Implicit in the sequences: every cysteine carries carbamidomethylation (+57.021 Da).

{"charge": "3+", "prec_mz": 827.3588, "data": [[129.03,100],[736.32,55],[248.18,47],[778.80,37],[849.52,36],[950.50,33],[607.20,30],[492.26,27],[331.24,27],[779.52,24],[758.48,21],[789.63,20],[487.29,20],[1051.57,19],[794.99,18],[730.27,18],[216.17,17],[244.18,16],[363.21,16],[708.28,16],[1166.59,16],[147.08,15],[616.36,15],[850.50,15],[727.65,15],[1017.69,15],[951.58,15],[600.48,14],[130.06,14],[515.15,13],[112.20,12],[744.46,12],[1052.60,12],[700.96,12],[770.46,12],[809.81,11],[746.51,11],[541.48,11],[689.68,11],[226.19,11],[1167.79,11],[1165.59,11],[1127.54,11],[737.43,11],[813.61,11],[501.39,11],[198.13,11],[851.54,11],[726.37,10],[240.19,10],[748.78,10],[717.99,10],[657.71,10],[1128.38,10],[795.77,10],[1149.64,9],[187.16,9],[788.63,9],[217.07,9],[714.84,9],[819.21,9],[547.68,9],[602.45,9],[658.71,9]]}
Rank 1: KSDGVKES[+79.9663]SESTNTTIEDEDTK
P(correct): 40%
Close rivals: KSDGVKESS[+79.9663]ESTNTTIEDEDTK (30%); KSDGVKESSES[+79.9663]TNTTIEDEDTK (20%); KSDGVKESSEST[+79.9663]NTTIEDEDTK (10%)
The peaks do not settle the modification site.
Observed mass: 2479.055 Da
Fragment ions, taking the likeliest candidate:
129.03  y1-H2O
147.08  y1
198.13  b2-H2O
216.17  b2
244.18  b5(2+)
248.18  y2
331.24  b3
363.21  y3
487.29  b5
492.26  y4
607.20  y5
726.37  b7-H2O
736.32  y6
737.43  y6 iso1
744.46  b7
778.80  b21(3+)
794.99  precursor-H3PO4(3+)
849.52  y7
850.50  y7 iso1
950.50  y8
951.58  y8 iso1
1051.57  y9
1052.60  y9 iso1
1127.54  b10 or y21-H3PO4(2+)
1165.59  y10

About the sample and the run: The sample under study is from Homo sapiens. Conditions of this sample: material: fresh frozen brain tissue; clinical group: normal brain. Data were collected on Orbitrap Fusion Lumos. Fragments were measured at unit resolution, so match them within 0.5 m/z.